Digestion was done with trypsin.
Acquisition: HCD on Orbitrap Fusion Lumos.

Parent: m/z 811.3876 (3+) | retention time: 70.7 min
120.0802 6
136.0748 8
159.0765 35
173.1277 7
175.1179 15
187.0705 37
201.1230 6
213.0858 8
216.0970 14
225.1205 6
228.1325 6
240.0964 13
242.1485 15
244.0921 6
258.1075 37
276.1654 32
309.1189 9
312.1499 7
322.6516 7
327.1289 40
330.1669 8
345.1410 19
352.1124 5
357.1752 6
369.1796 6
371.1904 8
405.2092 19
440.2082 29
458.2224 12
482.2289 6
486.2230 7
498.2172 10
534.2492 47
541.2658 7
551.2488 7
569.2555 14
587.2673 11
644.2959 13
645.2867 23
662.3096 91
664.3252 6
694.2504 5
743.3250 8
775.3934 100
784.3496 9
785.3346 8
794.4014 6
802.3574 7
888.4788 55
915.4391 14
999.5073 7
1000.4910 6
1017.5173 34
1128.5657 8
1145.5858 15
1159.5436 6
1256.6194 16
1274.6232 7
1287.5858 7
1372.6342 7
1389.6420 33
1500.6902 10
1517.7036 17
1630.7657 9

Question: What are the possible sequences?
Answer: DAASLESQLQDT(fo)QELLQEETR - 90%

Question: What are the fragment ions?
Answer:
775.3934 → y6+
662.3096 → y5+
888.4788 → y7+
534.2492 → y4+
327.1289 → b4-H2O+
258.1075 → b3+
187.0705 → b2+
159.0765 → a2+
1017.5173 → y8+
1389.6420 → y11+
276.1654 → y2+
440.2082 → b5-H2O+
645.2867 → y5-NH3+
345.1410 → b4+
405.2092 → y3+
1517.7036 → y12+
1256.6194 → y10-H2O+
1145.5858 → y9+
175.1179 → y1+
242.1485 → internal QL
216.0970 → internal SQ
915.4391 → b9+
569.2555 → b6-H2O+
240.0964 → b3-H2O+
644.2959 → y5-H2O+
458.2224 → b5+
587.2673 → b6+
1500.6902 → y12-NH3+
784.3496 → b8-H2O+
1630.7657 → y13+
330.1669 → internal SLE
785.3346 → b8-NH3+
371.1904 → internal QEL
1128.5657 → y9-NH3+
322.6516 → y5-H2O++
999.5073 → y8-H2O+
802.3574 → b8+
1274.6232 → y10+
1372.6342 → y11-NH3+
173.1277 → internal SL-CO
357.1752 → internal LQD
201.1230 → internal SL
1000.4910 → y8-NH3+
244.0921 → internal QD

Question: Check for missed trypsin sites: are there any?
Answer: Zero missed sites.

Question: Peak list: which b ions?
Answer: b2, b3, b4, b5, b6, b8 and b9.